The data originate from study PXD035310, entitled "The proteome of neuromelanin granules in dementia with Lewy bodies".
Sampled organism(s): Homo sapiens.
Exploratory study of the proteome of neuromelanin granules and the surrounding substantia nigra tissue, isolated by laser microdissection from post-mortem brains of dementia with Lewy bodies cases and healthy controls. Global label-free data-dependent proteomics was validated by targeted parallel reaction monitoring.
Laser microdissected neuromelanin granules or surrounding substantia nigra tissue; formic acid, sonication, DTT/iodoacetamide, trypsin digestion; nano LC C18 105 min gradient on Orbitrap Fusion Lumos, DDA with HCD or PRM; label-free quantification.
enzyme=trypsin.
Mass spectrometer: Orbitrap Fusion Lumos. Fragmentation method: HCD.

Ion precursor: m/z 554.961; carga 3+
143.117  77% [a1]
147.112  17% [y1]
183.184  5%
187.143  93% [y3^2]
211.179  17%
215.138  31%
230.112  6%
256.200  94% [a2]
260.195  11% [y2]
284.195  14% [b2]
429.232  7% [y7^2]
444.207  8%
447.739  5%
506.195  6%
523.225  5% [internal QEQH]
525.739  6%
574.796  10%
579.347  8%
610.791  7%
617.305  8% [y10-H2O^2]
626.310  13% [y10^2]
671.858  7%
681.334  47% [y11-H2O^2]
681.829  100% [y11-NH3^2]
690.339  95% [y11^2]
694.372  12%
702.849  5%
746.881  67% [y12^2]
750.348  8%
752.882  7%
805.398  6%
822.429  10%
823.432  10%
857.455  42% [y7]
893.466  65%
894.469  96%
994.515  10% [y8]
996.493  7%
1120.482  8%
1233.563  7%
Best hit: (+57.02)-LIQEQHPEEELIK
Est. probability: 75%